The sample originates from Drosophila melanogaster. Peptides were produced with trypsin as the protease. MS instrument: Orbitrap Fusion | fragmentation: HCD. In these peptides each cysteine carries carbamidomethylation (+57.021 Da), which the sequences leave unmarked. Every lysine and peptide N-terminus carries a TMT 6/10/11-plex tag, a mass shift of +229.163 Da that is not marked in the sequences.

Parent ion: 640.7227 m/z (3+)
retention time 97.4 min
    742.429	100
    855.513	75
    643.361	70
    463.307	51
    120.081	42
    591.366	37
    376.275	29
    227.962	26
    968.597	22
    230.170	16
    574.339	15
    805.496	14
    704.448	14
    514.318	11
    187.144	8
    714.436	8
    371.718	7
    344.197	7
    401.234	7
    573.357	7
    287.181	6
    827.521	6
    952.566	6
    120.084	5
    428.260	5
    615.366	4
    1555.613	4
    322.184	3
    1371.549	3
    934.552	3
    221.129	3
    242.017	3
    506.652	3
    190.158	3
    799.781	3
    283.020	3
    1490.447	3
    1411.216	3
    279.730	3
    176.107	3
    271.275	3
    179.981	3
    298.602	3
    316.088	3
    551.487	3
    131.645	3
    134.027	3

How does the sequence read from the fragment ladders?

The precursor at m/z 640.7227 with charge 3+ has a neutral mass of 1919.146 Da.

y series | from C-terminus | start H2O + H+ (19.018):
y1 376.275: +357.257 = K(+229.16)
y2 463.307: +87.032 = S
y3 591.366: +128.059 = Q
y4 704.448: +113.082 = L/I
y5 805.496: +101.048 = T
y6 952.566: +147.070 = F
Mass difference, last y ion to MH+: 967.59 = an unread stretch

b fragments, read from the N-terminus, starting with one proton (1.007):
b2 401.234: +400.227 = a gap that may be G + N, after taking off the terminal +229.16 (this step gives no order)
b3 514.318: +113.084 = L/I
b4 643.361: +129.043 = E
b5 742.429: +99.068 = V
b6 855.513: +113.084 = L/I
b7 968.597: +113.084 = L/I

The steps fix [400.227 Da]LEVLLFTLQSK, where a mass stands for residues that they leave open. L = Leu or Ile.

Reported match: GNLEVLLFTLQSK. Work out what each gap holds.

400.227 = (+229.16)-GN (calculated 400.227)
The whole peptide comes to 1919.150 Da, against 1919.146 measured.

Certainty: 0.99
Assignments: y1 at 376.275 | y2 at 463.307 | y3 at 591.366 | y4 at 704.448 | y5 at 805.496 | y6 at 952.566 | b2 at 401.234 | b3 at 514.318 | b4 at 643.361 | b5 at 742.429 | b6 at 855.513 | b7 at 968.597 | y3-H2O at 573.357 | y3-NH3 at 574.339 | y3-H2O^2+ at 287.181 | y6-H2O at 934.552 | a4 at 615.366 | a5 at 714.436 | a6 at 827.521 | Imm-F at 120.081 | cleaved tag at 230.170